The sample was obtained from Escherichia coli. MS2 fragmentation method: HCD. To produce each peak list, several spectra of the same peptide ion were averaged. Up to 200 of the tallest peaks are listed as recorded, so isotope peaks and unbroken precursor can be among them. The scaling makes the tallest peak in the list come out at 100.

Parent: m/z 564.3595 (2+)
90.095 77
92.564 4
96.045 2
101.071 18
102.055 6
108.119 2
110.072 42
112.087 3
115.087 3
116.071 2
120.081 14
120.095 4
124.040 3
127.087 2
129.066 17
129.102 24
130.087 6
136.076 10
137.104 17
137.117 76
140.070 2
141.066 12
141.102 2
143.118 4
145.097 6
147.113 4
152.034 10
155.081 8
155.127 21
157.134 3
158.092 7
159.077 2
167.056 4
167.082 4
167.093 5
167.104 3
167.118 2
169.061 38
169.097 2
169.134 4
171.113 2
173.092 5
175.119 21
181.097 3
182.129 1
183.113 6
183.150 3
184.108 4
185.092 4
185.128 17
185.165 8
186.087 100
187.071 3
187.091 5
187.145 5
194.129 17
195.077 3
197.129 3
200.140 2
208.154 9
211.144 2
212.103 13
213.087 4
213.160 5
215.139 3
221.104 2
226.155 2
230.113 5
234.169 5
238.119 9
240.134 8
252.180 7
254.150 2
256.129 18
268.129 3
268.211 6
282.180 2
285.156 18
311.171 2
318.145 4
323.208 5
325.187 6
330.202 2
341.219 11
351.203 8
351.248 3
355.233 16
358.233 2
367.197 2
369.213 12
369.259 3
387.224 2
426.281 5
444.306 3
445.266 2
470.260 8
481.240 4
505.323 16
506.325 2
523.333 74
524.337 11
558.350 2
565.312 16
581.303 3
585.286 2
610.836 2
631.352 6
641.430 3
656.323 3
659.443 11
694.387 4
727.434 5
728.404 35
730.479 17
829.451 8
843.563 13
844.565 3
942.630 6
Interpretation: GQVLAK[+8.0142]PGTIK[+8.0142], probability 99%
Intensity explained: 44% | Stretches of unproven order: G1-Q2
Fragment assignments: 101.071 imm Q | 137.117 y1-H2O | 155.127 y1 | 158.092 a2 | 169.061 b2-NH3 | 186.087 b2 | 187.091 b2+i | 238.119 int PGT-H2O | 256.129 int PGT | 268.129 b3-NH3 | 268.211 y2 | 285.156 b3 | 341.219 int QVL | 351.248 y3-H2O | 369.213 int PGTI | 369.259 y3 | 426.281 y4 | 505.323 y5-H2O | 506.325 y5-H2O+i | 523.333 y5 | 524.337 y5+i | 641.430 y6-H2O | 659.443 y6 | 730.479 y7 | 843.563 y8 | 844.565 y8+i | 942.630 y9